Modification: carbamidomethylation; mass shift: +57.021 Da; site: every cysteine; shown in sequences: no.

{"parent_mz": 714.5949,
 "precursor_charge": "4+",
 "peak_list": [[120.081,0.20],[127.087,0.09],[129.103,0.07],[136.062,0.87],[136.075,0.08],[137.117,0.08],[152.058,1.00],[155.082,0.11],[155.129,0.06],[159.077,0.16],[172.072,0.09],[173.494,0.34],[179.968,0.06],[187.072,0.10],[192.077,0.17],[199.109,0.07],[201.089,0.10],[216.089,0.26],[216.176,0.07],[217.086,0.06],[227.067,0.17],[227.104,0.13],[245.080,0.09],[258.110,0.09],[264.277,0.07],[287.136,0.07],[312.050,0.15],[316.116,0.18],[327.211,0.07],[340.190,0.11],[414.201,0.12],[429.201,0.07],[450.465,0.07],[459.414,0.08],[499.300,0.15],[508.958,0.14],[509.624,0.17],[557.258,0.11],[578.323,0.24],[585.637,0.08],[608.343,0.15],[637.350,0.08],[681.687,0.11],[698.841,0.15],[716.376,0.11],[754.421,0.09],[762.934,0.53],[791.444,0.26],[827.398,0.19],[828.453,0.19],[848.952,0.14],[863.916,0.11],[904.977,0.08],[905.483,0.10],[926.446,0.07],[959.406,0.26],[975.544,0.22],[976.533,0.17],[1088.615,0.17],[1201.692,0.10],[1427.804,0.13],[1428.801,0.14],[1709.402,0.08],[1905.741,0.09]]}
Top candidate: IGEEQSAEDAEDGPPELLFIHGGHTAK(+8.01) (confidence 0.99)
PTMs: a heavy SILAC label on K27
Chemical formula: C117[13C]6H187N31[15N]2O45
Precursor mass error: +0.1 ppm
Cleavages seen: 14 of 26
From protein: Histone-binding protein RBBP7 (RBBP7, Q16576)
Protein positions: 349-375
Species: Homo sapiens
Order not fixed by the main ion series: I1-E4, S6-D9, A10-E11, P15-E16, I20-H21, G22-H24, T25-A26
Matched peaks: immonium F at 120.08, y1-H2O at 137.12, y1 at 155.13, int(QSA) at 287.14, int(GEE) at 316.12, y3 at 327.21, int(PEL) at 340.19, b4 at 429.20, y14+++ at 508.96, b5 at 557.26, y6 at 578.32, y14-NH3++ at 754.42, y14++ at 762.93, y15++ at 791.44, y8 at 828.45, y16++ at 848.95, y17-NH3++ at 904.98, y17-NH3++ isotope at 905.48, b9 at 959.41, y9 at 975.54, y9 isotope at 976.53, y10 at 1088.62, y11 at 1201.69, y13 at 1427.80, y13 isotope at 1428.80

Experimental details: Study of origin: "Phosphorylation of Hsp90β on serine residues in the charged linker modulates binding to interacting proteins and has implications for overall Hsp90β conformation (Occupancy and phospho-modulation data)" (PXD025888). The sample material stems from Homo sapiens. Measured on Orbitrap Fusion.